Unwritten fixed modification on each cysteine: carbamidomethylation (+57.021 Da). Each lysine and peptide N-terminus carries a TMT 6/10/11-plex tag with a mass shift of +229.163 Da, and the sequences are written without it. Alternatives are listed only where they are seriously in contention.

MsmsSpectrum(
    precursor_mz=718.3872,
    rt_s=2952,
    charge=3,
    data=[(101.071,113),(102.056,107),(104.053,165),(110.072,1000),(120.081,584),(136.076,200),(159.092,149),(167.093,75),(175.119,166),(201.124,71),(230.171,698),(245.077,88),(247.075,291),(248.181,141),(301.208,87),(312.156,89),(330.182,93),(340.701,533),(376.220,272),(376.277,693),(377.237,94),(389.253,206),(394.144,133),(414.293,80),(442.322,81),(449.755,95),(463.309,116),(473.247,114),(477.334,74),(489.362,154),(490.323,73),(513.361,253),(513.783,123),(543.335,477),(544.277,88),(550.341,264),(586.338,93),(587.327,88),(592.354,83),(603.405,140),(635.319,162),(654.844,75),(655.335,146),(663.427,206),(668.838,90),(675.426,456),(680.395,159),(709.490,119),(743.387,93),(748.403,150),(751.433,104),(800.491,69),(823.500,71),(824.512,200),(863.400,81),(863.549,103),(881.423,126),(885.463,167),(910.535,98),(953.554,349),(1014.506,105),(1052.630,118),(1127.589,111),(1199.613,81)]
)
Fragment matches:
101.071  immonium Q
102.056  immonium E
104.053  immonium M
110.072  immonium H
120.081  immonium F
175.119  y1
230.171  intact tag
301.208  b1
340.701  b4++
376.220  b5++
389.253  y3
414.293  b2
449.755  b6++
473.247  internal IMDL
513.783  b7++
543.335  b3
635.319  y5
680.395  b4
748.403  y6
751.433  b5
885.463  y7
1014.506  y8
1127.589  y9
Peptide call: ALEHAFQLEHIMDLTR - 0.99
Molecular formula: C93[13C]4H154N25[15N]O27S; Precursor error: +4.4 ppm; Explained intensity: 49%; Cleavages seen: 13 of 15; Protein match: Cytoplasmic dynein 1 heavy chain 1 (DYNC1H1, Q14204); Position in protein: 2436-2451; Species: Homo sapiens; Order not shown by the fragments: M12-D13, L14-T15

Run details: Origin (species): Homo sapiens. Sample conditions: run type: fraction series; material: synovial tissue; mixed groups: rheumatoid arthritis pools and osteoarthritis pools; extract: high pH reversed-phase peptide fraction. Cleavage enzyme: trypsin. Setup: Q Exactive, HCD.